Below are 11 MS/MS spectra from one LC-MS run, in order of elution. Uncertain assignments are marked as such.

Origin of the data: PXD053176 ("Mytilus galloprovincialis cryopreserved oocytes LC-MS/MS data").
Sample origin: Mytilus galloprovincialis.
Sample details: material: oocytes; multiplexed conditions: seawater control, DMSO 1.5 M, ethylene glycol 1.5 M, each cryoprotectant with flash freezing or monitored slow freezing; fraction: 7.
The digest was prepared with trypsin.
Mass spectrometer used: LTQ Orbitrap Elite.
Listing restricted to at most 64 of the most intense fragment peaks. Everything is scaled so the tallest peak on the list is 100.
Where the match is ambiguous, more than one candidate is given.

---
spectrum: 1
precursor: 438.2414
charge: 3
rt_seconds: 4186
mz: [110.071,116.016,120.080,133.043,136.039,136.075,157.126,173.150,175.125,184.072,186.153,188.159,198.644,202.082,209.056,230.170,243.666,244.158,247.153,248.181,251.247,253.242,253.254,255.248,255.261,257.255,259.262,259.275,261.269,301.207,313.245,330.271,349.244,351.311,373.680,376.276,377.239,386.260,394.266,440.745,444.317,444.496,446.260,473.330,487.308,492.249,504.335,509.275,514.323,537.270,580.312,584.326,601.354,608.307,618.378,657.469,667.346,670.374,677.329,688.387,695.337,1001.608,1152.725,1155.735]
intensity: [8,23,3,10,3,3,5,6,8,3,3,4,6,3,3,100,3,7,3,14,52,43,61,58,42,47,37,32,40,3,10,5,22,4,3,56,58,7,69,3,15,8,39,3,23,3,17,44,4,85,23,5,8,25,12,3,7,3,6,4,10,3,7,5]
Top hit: [TMT6plex]-FC[Carbamidomethyl]ASNQK[TMT6plex] (confidence 99%)
Molecular formula: C51[13C]8H95N13[15N]2O16S
Precursor error: +1.0 ppm
From protein: Vitellogenin domain-containing protein (MGAL_10B076141, A0A8B6HLJ4)
Neutral mass: 1311.702 Da
Order taken from the database: none
Peak assignments: intact tag = 230.17, b2 = 537.27, b1 = 377.24, y1 = 376.28, a2 = 509.28, b3 = 608.31, y2-NH3 = 487.31, a3 = 580.31, a1 = 349.24, y2 = 504.34, y3 = 618.38, b4 = 695.34, imm. C(cam) = 133.04, y3-NH3 = 601.35, a4 = 667.35, y2-NH3(2+) = 244.16, b4-H2O = 677.33, y4-NH3 = 688.39, imm. F = 120.08

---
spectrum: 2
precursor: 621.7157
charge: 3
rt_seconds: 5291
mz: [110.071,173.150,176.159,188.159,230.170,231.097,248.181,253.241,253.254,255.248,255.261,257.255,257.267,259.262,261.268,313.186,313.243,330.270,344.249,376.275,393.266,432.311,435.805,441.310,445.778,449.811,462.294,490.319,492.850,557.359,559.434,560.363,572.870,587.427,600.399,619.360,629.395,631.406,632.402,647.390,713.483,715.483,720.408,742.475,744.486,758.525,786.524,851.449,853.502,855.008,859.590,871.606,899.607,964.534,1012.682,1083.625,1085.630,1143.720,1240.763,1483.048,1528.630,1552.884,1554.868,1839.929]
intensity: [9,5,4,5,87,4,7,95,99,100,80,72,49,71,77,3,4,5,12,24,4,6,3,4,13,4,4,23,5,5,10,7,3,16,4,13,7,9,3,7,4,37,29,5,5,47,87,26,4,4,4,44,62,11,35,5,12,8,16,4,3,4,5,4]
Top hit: [TMT6plex]-K[TMT6plex]QAIIMTENK[TMT6plex] (confidence 99%)
Molecular formula: C74[13C]12H150N17[15N]3O22S
Precursor error: -0.8 ppm
From protein: Nuclear pore complex protein Nup210 (MGAL_10B008439, A0A8B6F7I0)
Neutral mass: 1862.125 Da
Order taken from the database: none
Peak assignments: intact tag = 230.17, b3 = 786.52, b4 = 899.61, a3 = 758.53, a4 = 871.61, b2 = 715.48, b5 = 1012.68, y4 = 720.41, y5 = 851.45, y1 = 376.28, y2 = 490.32, b1 = 587.43, y3 = 619.36, y6 = 964.53, a1 = 559.43, QAI internal = 313.19

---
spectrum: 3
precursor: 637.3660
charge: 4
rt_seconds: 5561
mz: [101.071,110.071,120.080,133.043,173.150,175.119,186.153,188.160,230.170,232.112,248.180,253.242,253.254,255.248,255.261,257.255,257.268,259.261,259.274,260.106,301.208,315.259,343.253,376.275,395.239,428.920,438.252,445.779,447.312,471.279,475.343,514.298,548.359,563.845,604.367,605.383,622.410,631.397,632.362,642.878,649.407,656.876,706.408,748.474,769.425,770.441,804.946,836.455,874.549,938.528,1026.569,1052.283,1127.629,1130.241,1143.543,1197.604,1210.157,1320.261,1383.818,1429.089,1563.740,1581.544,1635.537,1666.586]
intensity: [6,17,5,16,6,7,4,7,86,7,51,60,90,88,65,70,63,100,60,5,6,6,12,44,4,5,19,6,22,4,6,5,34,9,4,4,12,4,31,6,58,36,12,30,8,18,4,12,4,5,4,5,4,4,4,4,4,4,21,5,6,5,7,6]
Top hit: [TMT6plex]-IMSAHK[TMT6plex]GEVQC[Carbamidomethyl]VVTTAK[TMT6plex] (confidence 99%)
Molecular formula: C102[13C]12H195N26[15N]3O31S2
Precursor error: +0.8 ppm
From protein: Oligomycin sensitivity conferral protein (MGAL_10B052237, A0A8B6F8A8)
Neutral mass: 2545.435 Da
Order taken from the database: M2-A4, C11-V12
Peak assignments: intact tag = 230.17, y4 = 649.41, y1 = 376.28, b8(2+) = 656.88, y3 = 548.36, b4 = 632.36, y5 = 748.47, y2 = 447.31, b8(3+) = 438.25, b10(2+) = 770.44, imm. H = 110.07, imm. C(cam) = 133.04, b1 = 343.25, b9(2+) = 706.41, b6(2+) = 563.85, b5 = 769.43, a1 = 315.26, imm. Q = 101.07, b7(3+) = 395.24, a4 = 604.37, y4-H2O = 631.40, b9(3+) = 471.28

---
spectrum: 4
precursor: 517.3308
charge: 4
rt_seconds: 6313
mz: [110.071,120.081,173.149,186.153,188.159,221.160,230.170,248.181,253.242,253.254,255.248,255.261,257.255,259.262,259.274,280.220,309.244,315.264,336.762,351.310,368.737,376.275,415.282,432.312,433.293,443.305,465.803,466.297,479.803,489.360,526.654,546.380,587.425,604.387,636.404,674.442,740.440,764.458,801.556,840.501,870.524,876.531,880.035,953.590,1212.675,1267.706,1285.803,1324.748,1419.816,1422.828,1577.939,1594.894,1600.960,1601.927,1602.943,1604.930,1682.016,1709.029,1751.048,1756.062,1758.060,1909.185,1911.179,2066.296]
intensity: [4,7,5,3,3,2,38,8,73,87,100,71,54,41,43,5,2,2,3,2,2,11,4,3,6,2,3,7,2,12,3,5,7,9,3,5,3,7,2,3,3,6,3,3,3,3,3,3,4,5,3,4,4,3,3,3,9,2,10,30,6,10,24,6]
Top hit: [TMT6plex]-K[TMT6plex]LEEFK[TMT6plex]DLK[TMT6plex] (confidence 90%)
Molecular formula: C85[13C]16H168N16[15N]4O24
Precursor error: -0.8 ppm
From protein: VWFD domain-containing protein (MGAL_10B075027, A0A8B6DL53)
Neutral mass: 2065.294 Da
Order taken from the database: L2-E3, F5-K6
Peak assignments: intact tag = 230.17, y2 = 489.36, y1 = 376.28, y3 = 604.39, imm. F = 120.08, b1 = 587.43, precursor = 2066.30, b3(2+) = 415.28, b7(3+) = 526.65, b7 = 1577.94, y8(2+) = 740.44, a3 = 801.56, b4(2+) = 479.80

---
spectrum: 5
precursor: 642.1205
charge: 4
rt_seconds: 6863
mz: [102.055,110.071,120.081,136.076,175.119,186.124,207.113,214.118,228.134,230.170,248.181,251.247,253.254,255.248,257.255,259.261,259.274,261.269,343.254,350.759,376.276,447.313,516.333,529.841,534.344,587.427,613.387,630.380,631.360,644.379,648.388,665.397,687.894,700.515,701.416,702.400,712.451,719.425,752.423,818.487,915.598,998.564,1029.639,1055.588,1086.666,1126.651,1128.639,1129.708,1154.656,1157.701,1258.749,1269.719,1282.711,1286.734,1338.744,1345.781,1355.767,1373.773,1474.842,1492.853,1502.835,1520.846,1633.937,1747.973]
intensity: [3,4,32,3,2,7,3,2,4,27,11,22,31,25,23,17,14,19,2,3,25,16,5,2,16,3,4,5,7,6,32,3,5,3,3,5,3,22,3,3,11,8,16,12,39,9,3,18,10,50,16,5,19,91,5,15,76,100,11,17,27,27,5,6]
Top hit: [TMT6plex]-K[TMT6plex]ISQNGAESFINVANSAK[TMT6plex] (confidence 99%)
Molecular formula: C104[13C]12H192N27[15N]3O34
Precursor error: -0.1 ppm
From protein: Hemicentin (MGAL_10B047027, A0A8B6FU41)
Neutral mass: 2564.453 Da
Order taken from the database: S3-Q4
Peak assignments: b9 = 1373.77, b8 = 1286.73, b9-H2O = 1355.77, b7 = 1157.70, b6 = 1086.67, imm. F = 120.08, y4 = 648.39, b10 = 1520.85, b10-H2O = 1502.84, intact tag = 230.17, y1 = 376.28, y5 = 719.43, a7 = 1129.71, a10 = 1492.85, y3 = 534.34, y2 = 447.31, a8 = 1258.75, b5 = 1029.64, a9 = 1345.78, b4 = 915.60, y4-NH3 = 631.36, NV-CO internal = 186.12, b12 = 1747.97, b8-NH3 = 1269.72, y5-NH3 = 702.40, y4-H2O = 630.38, y3-H2O = 516.33, b11 = 1633.94, IN internal = 228.13, y5-H2O = 701.42, b1 = 587.43, imm. E = 102.06, y6 = 818.49, b2 = 700.52, b2(2+) = 350.76, NV internal = 214.12

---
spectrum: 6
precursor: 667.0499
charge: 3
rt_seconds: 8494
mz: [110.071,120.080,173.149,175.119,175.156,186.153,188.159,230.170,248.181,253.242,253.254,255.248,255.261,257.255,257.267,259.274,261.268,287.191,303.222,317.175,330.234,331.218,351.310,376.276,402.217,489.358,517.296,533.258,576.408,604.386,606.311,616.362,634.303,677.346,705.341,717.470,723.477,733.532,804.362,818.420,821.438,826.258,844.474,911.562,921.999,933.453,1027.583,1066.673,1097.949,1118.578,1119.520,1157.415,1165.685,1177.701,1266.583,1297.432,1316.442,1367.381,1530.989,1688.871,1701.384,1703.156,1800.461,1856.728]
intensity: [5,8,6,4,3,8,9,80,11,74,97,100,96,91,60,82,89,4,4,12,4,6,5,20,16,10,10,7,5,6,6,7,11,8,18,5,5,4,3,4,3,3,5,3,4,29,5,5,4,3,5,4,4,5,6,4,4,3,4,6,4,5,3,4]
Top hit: [TMT6plex]-GDMTAIDWFK[TMT6plex]K[TMT6plex] (confidence 90%)
Molecular formula: C84[13C]12H150N17[15N]3O23S
Precursor error: +3.1 ppm
Neutral mass: 1998.128 Da
Order taken from the database: none
Peak assignments: intact tag = 230.17, b7 = 933.45, y1 = 376.28, b5 = 705.34, b2 = 402.22, b4 = 634.30, imm. F = 120.08, a5 = 677.35, b3 = 533.26, a4 = 606.31, b9 = 1266.58, b8 = 1119.52, y4 = 1066.67, b6 = 818.42, y2 = 733.53, b1 = 287.19

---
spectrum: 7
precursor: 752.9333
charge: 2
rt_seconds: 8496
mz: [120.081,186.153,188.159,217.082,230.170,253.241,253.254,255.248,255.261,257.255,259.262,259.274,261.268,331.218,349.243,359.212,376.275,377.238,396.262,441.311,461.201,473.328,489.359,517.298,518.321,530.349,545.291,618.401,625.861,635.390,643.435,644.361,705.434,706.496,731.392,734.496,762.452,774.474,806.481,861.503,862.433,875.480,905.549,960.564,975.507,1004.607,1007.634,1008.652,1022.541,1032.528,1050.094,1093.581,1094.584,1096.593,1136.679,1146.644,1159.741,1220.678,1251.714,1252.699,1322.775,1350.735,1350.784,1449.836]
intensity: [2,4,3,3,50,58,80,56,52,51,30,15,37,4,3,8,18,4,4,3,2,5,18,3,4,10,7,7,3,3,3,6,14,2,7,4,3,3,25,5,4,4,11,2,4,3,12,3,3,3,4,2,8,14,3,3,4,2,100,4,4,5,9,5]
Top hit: [TMT6plex]-EWVSMLGPK[TMT6plex] (confidence 90%)
Molecular formula: C64[13C]8H115N13[15N]2O17S
Precursor error: -0.3 ppm
From protein: DNA replication licensing factor MCM2 (MGAL_10B053818, A0A8B6EC17)
Neutral mass: 1503.852 Da
Order taken from the database: none
Peak assignments: intact tag = 230.17, y1 = 376.28, y3 = 530.35, b1 = 359.21, b2 = 545.29, b4 = 731.39, b3 = 644.36, y2 = 473.33, y6 = 861.50, b6 = 975.51, b5 = 862.43, a1 = 331.22, y4 = 643.44, a2 = 517.30, b7 = 1032.53, y5 = 774.47, y8 = 1146.64, y7 = 960.56
Further peaks fit a co-eluting peptide: [TMT6plex]-FK[TMT6plex]GPFTDVVTSELK[TMT6plex] [z=3] - y2 = 489.36, y3 = 618.40, y4 = 705.43, b2 = 734.50, y5 = 806.48, y6 = 905.55, b6 = 1136.68, b7 = 1251.71, b8 = 1350.78

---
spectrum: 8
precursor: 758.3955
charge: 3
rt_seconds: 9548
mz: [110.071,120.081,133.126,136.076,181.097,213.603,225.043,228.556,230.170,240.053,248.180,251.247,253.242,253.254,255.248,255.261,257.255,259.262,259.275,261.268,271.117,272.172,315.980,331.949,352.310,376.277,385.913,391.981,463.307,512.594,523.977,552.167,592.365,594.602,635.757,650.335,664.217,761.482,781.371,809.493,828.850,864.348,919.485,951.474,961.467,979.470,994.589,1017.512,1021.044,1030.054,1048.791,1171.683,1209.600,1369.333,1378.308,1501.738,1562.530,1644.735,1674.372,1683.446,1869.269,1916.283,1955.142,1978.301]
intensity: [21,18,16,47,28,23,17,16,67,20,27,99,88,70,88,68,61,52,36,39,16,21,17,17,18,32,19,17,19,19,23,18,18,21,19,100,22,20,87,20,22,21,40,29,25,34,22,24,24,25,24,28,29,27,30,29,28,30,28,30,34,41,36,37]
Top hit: [TMT6plex]-TGFDMPTIYVPNMNSK[TMT6plex] (confidence 90%)
Molecular formula: C96[13C]8H163N21[15N]2O29S2
Precursor error: +0.4 ppm
From protein: G domain-containing protein (MGAL_10B044204, A0A8B6F405)
Neutral mass: 2272.165 Da
Order taken from the database: T1-D4, P6-T7, I8-V10, P11-N14
Peak assignments: b4 = 650.34, b5 = 781.37, intact tag = 230.17, imm. Y = 136.08, y6 = 919.49, b7 = 979.47, y1 = 376.28, a7 = 951.47, b7-H2O = 961.47, y2 = 463.31, imm. F = 120.08

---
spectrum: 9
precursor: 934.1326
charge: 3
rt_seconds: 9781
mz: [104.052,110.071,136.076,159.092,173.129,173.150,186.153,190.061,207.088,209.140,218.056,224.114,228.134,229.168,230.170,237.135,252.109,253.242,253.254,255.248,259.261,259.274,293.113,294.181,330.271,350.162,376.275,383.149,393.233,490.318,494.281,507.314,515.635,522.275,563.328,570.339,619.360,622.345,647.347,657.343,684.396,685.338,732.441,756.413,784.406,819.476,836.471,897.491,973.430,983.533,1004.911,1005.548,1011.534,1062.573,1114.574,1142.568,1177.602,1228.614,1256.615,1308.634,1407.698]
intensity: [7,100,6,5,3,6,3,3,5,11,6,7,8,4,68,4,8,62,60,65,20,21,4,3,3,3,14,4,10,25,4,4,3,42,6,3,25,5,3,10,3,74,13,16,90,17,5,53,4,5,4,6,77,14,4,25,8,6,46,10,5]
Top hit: [TMT6plex]-YEYVLNMNHVMDGWSIENK[TMT6plex] (confidence 99%)
Molecular formula: C120[13C]8H192N28[15N]2O36S2
Precursor error: -0.2 ppm
From protein: Vitellogenin domain-containing protein (MGAL_10B068583, A0A8B6DJL7)
Neutral mass: 2799.376 Da
Order taken from the database: H9-V10
Peak assignments: imm. H = 110.07, b4 = 784.41, b6 = 1011.53, b3 = 685.34, intact tag = 230.17, b5 = 897.49, b8 = 1256.62, b2 = 522.28, y2 = 490.32, b7 = 1142.57, y3 = 619.36, y5 = 819.48, a4 = 756.41, y1 = 376.28, y7 = 1062.57, y4 = 732.44, HV-CO internal = 209.14, a3 = 657.34, y9 = 1308.63, b1 = 393.23, y8 = 1177.60, LN internal = 228.13, NH internal = 252.11, imm. M = 104.05, NH-CO internal = 224.11, y6 = 1005.55, a8 = 1228.61, imm. Y = 136.08, a6 = 983.53, imm. W = 159.09, HV internal = 237.14, a7 = 1114.57, EY internal = 293.11, MNH internal = 383.15, a2 = 494.28

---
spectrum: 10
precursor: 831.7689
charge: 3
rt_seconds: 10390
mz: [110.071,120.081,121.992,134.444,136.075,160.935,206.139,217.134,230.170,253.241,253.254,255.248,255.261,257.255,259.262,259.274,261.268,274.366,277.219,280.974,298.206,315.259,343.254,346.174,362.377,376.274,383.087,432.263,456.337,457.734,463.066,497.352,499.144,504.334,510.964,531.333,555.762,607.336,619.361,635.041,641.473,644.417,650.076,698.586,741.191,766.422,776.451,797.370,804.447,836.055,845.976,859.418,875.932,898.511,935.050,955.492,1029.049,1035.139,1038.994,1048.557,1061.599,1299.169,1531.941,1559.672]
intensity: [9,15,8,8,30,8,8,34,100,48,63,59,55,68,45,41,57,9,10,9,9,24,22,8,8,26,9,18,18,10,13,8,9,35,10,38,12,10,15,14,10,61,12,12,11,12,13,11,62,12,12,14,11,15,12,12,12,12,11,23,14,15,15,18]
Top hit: [TMT6plex]-TTVIC[Carbamidomethyl]PFYINTGMFDGAK[TMT6plex] (confidence 99%)
Molecular formula: C108[13C]8H179N23[15N]2O31S2
Precursor error: -0.0 ppm
From protein: All-trans-retinol dehydrogenase (NAD+) (MGAL_10B071857, A0A8B6CKL4)
Neutral mass: 2492.285 Da
Order taken from the database: T1-T2, P6-F7, Y8-M13, G16-A17
Peak assignments: intact tag = 230.17, b5 = 804.45, b4 = 644.42, b3 = 531.33, y3 = 504.33, imm. Y = 136.08, y1 = 376.27, b7 = 1048.56, b2 = 432.26, y4 = 619.36, imm. F = 120.08, a5 = 776.45, y5 = 766.42

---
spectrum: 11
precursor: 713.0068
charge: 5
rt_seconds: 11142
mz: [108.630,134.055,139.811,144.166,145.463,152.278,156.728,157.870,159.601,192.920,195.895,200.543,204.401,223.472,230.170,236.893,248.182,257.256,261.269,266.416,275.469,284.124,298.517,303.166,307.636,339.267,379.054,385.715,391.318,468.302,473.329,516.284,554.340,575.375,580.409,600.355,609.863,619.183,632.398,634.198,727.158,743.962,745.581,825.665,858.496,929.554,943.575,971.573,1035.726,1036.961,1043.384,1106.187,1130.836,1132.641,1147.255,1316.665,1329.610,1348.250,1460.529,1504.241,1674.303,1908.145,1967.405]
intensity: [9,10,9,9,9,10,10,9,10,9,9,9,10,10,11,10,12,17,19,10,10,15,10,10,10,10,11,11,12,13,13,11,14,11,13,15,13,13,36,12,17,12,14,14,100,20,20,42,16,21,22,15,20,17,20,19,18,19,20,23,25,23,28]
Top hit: [TMT6plex]-VVFGPELVMLGPDEQFTQLSLSGGK[TMT6plex]PK[TMT6plex] (confidence 60%)
Neutral mass: 3559.998 Da
Peak assignments: b6 = 858.50, b7 = 971.57, b4 = 632.40, y2 = 473.33, b3 = 575.38, intact tag = 230.17